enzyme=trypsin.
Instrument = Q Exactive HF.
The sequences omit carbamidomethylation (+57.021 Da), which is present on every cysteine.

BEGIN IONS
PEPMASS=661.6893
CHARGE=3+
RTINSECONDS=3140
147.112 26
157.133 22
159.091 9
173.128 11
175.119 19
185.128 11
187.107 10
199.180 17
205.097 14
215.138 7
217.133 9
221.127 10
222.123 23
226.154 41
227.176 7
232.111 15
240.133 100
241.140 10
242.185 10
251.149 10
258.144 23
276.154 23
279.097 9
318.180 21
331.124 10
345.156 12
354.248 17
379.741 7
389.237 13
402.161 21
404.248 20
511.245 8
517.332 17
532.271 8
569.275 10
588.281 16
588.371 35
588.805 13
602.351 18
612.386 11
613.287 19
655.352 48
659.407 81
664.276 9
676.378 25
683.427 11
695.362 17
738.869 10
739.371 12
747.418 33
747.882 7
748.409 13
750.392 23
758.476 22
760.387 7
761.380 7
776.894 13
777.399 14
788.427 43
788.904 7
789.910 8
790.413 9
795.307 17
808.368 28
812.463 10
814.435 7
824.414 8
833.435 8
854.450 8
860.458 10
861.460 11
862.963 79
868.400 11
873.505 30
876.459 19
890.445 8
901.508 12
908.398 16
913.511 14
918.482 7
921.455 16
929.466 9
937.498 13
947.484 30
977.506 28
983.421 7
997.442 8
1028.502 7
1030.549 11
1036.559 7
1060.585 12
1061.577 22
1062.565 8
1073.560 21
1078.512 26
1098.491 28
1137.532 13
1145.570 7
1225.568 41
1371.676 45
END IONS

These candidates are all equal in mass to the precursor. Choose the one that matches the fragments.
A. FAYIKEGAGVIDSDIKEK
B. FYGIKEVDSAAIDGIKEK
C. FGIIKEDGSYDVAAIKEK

FGIIKEDGSYDVAAIKEK, candidate C. Matched fragment ions of the b and y series: 8 for A, 8 for B and 20 for C.

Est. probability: 0.99
Matched peaks: 147.112 = y1 | 205.097 = b2 | 258.144 = y2-H2O | 276.154 = y2 | 318.180 = b3 | 379.741 = y7++ | 404.248 = y3 | 517.332 = y4 | 588.371 = y5 | 613.287 = b11++ | 659.407 = y6 | 758.476 = y7 | 776.894 = y14++ | 777.399 = y14++ isotope | 833.435 = y15++ | 854.450 = b16++ | 860.458 = b8 | 861.460 = b8 isotope | 873.505 = y8 | 918.482 = y17++ | 929.466 = b9-H2O | 947.484 = b9 | 1036.559 = y9 | 1225.568 = b11
Probably mixed in: AICTEAGLM[Oxidation]ALR (2+, m/z 661.33): 175.119 = y1 | 185.128 = b2 | 345.156 = b3 | 676.378 = y6 | 747.418 = y7 | 876.459 = y8 | 977.506 = y9 | 1137.532 = y10